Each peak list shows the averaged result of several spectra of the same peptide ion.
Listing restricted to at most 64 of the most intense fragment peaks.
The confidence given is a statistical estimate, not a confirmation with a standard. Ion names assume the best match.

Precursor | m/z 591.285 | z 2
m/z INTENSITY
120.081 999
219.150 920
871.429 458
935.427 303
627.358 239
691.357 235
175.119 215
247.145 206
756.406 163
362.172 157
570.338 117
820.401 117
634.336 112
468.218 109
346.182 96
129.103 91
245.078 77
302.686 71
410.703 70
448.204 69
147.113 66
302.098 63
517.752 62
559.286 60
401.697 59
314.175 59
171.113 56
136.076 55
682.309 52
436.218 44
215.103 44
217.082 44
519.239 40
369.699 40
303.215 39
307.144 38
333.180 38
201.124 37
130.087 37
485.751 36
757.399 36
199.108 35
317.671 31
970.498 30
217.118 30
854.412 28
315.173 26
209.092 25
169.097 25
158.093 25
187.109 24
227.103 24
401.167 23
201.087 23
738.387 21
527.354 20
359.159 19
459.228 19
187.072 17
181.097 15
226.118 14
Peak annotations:
imm F: 120.081
y1-NH3: 158.093
y1: 175.119
int(EG): 187.072
int(VD-CO): 187.109
int(VD): 215.103
int(DE-CO): 217.082
a2: 219.150
int(DE): 245.078
b2: 247.145
int(DEG): 302.098
y2: 303.215
y5^2: 317.671
y6^2: 346.182
b3: 362.172
int(VDEG): 401.167
y7-H2O^2: 401.697
y7^2: 410.703
y8-CH4SO^2: 436.218
y8^2: 468.218
y9-CH4SO^2: 485.751
y9^2: 517.752
precursor-CH4SO^2: 559.286
y5-CH4SO: 570.338
y6-CH4SO: 627.358
y5: 634.336
y6: 691.357
y7-CH4SO: 756.406
y7-CH4SO+i: 757.399
y7: 820.401
y8-CH4SO: 871.429
y8: 935.427
y9-CH4SO: 970.498
Proposed sequence: FVDEGPSM[+15.9949]KR
How sure: 0.99
PTMs: oxidation on M8 | Formula: C50H80N14O17S | Monoisotopic mass: 1180.5547 Da | Intensity explained: 83% | Bonds covered: 7 of 9 | Protein match: Large ribosomal subunit protein uL22 (rplV, P61175) | Residues: 75-84 | Protein's organism: Escherichia coli | Order taken from the database: P6-M8

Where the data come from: The biological material was derived from Escherichia coli. Fragmentation was done with HCD.